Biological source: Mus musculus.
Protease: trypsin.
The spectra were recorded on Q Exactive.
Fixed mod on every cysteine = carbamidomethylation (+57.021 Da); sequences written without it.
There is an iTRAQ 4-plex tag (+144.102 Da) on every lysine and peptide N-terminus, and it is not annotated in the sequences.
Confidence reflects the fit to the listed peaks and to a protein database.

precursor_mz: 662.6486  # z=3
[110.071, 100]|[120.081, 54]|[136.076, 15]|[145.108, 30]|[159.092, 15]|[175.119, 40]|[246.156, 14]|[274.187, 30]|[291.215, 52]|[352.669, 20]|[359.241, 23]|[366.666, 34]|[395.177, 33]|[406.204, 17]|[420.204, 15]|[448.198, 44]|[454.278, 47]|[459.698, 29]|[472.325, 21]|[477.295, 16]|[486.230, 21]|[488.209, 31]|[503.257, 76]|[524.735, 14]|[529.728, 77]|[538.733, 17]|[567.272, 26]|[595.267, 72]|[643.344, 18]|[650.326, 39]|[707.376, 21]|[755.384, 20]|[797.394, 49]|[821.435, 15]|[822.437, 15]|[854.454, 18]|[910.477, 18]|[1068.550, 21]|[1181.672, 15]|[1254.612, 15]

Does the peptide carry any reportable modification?
No, none.

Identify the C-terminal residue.
Arginine, R.

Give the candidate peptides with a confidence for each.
{"DGMFHGEGTLFFPSGSR": "confident"}

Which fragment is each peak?
175.119 y1, 406.204 y4, 503.257 y5, 650.326 y6, 797.394 y7, 910.477 y8, 1068.550 y10, 1254.612 y12, 448.198 b3, 595.267 b4, 366.666 b5++, 395.177 b6++, 459.698 b7++, 488.209 b8++, 538.733 b9++, 486.230 y5-NH3, 529.728 b9-H2O++, 420.204 a3, 567.272 a4, 110.071 Imm-H, 120.081 Imm-F, 145.108 intact tag

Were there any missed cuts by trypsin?
No missed sites.

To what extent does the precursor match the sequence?
The m/z should be 662.6481 in theory, so the error is +0.8 ppm.